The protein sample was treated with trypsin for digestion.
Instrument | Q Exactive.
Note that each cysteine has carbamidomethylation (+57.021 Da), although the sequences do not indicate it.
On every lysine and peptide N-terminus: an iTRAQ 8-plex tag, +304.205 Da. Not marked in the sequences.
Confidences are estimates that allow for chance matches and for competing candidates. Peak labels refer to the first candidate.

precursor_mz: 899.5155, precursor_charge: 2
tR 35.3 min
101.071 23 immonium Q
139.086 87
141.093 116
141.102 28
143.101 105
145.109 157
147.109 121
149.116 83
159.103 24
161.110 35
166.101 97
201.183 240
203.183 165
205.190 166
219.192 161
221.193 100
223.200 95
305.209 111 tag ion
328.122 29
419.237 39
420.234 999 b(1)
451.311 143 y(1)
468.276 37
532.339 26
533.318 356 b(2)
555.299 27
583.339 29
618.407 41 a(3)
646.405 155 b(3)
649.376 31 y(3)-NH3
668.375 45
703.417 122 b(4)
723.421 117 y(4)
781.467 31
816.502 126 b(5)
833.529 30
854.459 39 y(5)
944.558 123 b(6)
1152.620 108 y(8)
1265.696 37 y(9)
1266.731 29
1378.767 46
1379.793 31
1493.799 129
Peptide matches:
  N(deam)IIGLQMGTNK - 0.99
PTMs: deamidation on N1
Chemical formula: C64[13C]14H136N20[15N]2O23S
Calculated monoisotopic mass: 1797.0280 Da
Precursor mass error: -6.4 ppm
Explained intensity: 52%
Bond coverage: 8 of 10
Precursor neutral mass: 1797.016 Da